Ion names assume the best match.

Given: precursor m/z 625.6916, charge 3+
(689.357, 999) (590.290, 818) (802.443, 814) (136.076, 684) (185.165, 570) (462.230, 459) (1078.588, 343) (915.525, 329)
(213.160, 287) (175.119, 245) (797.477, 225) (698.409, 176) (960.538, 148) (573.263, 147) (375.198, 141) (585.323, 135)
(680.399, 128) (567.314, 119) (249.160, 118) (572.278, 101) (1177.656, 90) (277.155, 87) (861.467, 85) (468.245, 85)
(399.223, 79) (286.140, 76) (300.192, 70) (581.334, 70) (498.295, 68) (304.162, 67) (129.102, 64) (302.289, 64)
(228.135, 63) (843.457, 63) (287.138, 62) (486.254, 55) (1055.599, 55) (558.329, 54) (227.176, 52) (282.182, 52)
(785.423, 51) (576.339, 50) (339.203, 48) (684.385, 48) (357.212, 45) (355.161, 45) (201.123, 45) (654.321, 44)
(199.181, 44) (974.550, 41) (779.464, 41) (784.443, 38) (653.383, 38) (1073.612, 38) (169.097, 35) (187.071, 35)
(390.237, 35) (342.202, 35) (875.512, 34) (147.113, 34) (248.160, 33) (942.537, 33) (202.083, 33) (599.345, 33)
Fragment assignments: 175.119 [y1], 304.162 [y2], 375.198 [y3], 462.230 [y4], 590.290 [y5], 689.357 [y6], 802.443 [y7], 915.525 [y8], 1078.588 [y9], 1177.656 [y10], 213.160 [b2], 342.202 [b3], 399.223 [b4], 498.295 [b5], 585.323 [b6], 698.409 [b7], 797.477 [b8], 960.538 [b9], 287.138 [y2-NH3], 572.278 [y5-H2O], 573.263 [y5-NH3], 567.314 [b6-H2O], 680.399 [b7-H2O], 779.464 [b8-H2O], 942.537 [b9-H2O], 185.165 [a2], 187.071 [int(EG)], 199.181 [int(LL-CO)], 201.123 [int(SL)], 227.176 [int(LL)], 228.135 [int(VQ)], 249.160 [int(YL-CO)], 277.155 [int(YL)], 282.182 [int(VSL-H2O)], 286.140 [int(VEG)], 300.192 [int(VSL)], 357.212 [int(GVSL)], 390.237 [int(YLL)], 136.076 [immonium Y]
Potential peptides:
1. IVEGVSLVYLLVQSAER (0.99)
Formula: C85H143N21O26; Calculated mass: 1874.0513 Da; Mass error: +0.9 ppm; Explained intensity: 87%; Organism: Ectocarpus siliculosus; Precursor neutral mass: 1874.053 Da; Residues whose order the peaks leave open: I1-V2

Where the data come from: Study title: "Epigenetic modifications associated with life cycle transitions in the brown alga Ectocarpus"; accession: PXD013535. Taxon: Ectocarpus siliculosus. The sample: strain: Ec32; material: histones from isolated nuclei; extract: acid-extracted histones, SDS-PAGE gel band, protease digest. The peptides result from digestion with trypsin. Mass spectrometer Q Exactive HF-X, fragmentation HCD.